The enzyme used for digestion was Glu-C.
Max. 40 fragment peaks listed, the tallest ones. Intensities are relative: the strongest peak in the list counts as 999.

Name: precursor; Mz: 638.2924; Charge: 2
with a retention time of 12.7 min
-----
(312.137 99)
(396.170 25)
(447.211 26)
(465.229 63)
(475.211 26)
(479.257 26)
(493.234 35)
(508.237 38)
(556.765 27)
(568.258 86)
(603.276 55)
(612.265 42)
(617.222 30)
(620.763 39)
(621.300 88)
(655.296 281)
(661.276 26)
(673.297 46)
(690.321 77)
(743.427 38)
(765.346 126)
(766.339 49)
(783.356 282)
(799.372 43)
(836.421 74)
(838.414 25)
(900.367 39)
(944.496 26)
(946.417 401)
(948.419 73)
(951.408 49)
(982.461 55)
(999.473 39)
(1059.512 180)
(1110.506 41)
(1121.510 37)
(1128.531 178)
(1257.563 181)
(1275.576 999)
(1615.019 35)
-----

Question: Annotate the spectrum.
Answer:
568.258	y4
655.296	y5 +S
783.356	y6 +Q
946.417	y7 +Y
1059.512	y8 +L
493.234	b4
621.300	b5 +Q
836.421	b7 +SK
999.473	b8 +Y
1128.531	b9 +E
765.346	y6-18
766.339	y6-17
475.211	b4-18
603.276	b5-18
690.321	b6-18
982.461	b8-17
1110.506	b9-18
1275.576	p

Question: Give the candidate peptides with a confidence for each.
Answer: ESLYQSKYEE [firm]